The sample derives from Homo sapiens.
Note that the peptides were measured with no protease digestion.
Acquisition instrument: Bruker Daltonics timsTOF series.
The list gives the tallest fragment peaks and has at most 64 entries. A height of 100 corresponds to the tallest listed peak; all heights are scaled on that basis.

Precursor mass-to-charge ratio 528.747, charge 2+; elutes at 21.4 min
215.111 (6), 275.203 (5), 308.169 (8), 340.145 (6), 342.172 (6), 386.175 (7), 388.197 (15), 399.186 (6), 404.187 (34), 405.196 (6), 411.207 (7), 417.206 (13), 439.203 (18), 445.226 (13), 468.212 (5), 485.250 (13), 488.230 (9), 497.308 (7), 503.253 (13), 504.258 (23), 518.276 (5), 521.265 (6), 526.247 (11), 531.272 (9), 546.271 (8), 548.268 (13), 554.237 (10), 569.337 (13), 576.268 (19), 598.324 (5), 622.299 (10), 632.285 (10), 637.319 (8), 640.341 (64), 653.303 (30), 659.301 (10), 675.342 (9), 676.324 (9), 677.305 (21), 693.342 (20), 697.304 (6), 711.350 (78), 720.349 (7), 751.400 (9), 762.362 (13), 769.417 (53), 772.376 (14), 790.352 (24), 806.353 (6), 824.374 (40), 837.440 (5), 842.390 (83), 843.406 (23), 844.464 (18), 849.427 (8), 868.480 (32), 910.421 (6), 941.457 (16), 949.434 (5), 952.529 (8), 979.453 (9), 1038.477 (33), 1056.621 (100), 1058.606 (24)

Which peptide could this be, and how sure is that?
DVMAHVHTF
Estimated confidence: 99%

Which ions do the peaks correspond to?
y3 (404.187), y4 (503.253), y6 (711.350), y7 (842.390), y8 (941.457), b5 (554.237), b6 (653.303), b7 (790.352), y3-H2O (386.175), y4-H2O (485.250), y5-H2O (622.299), y6-H2O (693.342), y7-H2O (824.374), a5 (526.247), a7 (762.362), int. AHV (308.169), int. MAH (340.145), int. VMAH (439.203), int. AHVH (445.226), y3 13C (405.196), y7 13C (843.406)

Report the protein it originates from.
Adenylosuccinate lyase (ADSL, P30566), residues 87 to 95.

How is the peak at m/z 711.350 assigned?
The peak at m/z 711.350 is assigned to y6, which represents the last 6 residues (AHVHTF), charge 1+.

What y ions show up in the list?
y3, y4, y6, y7 and y8.